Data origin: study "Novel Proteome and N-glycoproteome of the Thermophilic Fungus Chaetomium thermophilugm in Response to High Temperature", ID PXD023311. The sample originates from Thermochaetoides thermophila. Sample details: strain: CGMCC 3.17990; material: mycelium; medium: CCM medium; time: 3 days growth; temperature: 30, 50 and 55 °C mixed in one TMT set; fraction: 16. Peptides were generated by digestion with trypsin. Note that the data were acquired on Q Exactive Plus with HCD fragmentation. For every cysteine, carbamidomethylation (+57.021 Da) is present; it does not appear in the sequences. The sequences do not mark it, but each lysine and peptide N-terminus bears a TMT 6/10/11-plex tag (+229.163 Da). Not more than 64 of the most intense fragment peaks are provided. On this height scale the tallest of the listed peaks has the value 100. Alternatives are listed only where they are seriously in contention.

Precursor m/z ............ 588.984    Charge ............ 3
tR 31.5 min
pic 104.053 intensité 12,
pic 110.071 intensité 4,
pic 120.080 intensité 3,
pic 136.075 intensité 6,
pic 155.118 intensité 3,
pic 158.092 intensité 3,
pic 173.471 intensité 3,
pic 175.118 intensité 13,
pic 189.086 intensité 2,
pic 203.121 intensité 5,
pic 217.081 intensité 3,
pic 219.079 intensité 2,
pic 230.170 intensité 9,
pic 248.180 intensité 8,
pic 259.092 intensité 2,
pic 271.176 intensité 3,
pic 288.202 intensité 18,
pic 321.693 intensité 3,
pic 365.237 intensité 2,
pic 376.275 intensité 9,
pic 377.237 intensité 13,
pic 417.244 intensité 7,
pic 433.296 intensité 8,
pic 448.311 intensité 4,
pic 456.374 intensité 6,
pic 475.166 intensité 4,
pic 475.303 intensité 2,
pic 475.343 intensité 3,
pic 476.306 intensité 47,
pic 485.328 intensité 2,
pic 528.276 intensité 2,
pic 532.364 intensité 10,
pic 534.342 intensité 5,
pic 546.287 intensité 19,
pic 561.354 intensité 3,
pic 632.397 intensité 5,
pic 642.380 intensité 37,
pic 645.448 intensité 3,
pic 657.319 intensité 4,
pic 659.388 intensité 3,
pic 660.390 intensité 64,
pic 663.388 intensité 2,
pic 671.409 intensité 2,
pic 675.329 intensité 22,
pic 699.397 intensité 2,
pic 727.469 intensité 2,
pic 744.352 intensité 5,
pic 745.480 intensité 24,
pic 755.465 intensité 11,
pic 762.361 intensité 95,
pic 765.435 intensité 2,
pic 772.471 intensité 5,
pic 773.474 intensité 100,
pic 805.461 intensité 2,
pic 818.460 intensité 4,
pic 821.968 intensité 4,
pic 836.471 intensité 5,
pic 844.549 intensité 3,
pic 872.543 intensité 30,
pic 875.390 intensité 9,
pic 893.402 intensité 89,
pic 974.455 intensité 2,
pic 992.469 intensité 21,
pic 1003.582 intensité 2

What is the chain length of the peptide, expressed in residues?
Residues: 13.

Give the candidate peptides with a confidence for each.
* FVPSLVMSEEEIR | 0.99

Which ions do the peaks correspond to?
b5 773.474 | y6 762.361 | y7 893.402 | b4 660.390 | b2 476.306 | b4-18 642.380 | b6 872.543 | a5 745.480 | y5 675.329 | y8 992.469 | y4 546.287 | y2 288.202 | y1 175.118 | b1 377.237 | imm. M 104.053 | b5-18 755.465 | tag ion 230.170 | y7-18 875.390 | y3 417.244 | a4 632.397 | y6-18 744.352 | a2 448.311 | internal SEEE 475.166 | y5-18 657.319 | internal SE 217.081 | y2-17 271.176 | imm. F 120.080 | y1-17 158.092 | a6 844.549 | internal EE 259.092 | y8-18 974.455 | internal MS 219.079 | internal SE-28 189.086 | y4-18 528.276 | b7 1003.582